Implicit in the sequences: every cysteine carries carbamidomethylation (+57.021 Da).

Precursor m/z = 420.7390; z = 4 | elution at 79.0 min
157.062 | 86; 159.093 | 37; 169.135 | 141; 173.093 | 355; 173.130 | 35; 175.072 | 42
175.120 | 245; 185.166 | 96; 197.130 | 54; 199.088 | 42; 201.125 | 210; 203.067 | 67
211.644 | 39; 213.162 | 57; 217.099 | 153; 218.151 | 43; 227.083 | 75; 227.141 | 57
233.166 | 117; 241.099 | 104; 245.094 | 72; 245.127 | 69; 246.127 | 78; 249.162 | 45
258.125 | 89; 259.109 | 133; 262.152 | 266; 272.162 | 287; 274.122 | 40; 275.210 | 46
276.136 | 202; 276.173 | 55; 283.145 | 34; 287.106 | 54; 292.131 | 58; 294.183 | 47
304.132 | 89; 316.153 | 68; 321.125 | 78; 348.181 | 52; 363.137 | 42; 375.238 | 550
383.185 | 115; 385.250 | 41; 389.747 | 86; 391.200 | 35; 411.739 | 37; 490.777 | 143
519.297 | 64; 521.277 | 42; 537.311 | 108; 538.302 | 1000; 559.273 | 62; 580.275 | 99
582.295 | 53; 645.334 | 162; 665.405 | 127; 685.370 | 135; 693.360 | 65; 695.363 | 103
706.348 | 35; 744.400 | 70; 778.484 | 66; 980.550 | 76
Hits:
1. TAVLSDISDIKDFKK | 0.99
Mods: none; Calculated mass: 1678.9142 Da; Precursor error: +7.6 ppm; Share of listed intensity explained: 21%; Residues the ladder does not order: T1-A2, S5-I7, S8-D9
Fragment matches:
- b2, 173.093
- y3^2, 211.644
- b3, 272.162
- y2, 275.210
- internal LSD, 316.153
- b4, 385.250
- y6^2, 389.747
- internal KDF, 391.200
- y8^2, 490.777
- y4-H2O, 519.297
- y4, 537.311
- y5, 665.405
- y6, 778.484
- y8, 980.550

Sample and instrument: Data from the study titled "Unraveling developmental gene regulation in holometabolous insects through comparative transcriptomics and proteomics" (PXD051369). The biological source of the sample is Bombyx mori. Conditions of this sample: material: whole animal; time: egg, freshly laid (white); stage: egg. Digestion enzyme: trypsin. The fragmentation method was HCD, and the measurements were made on Orbitrap Exploris 480.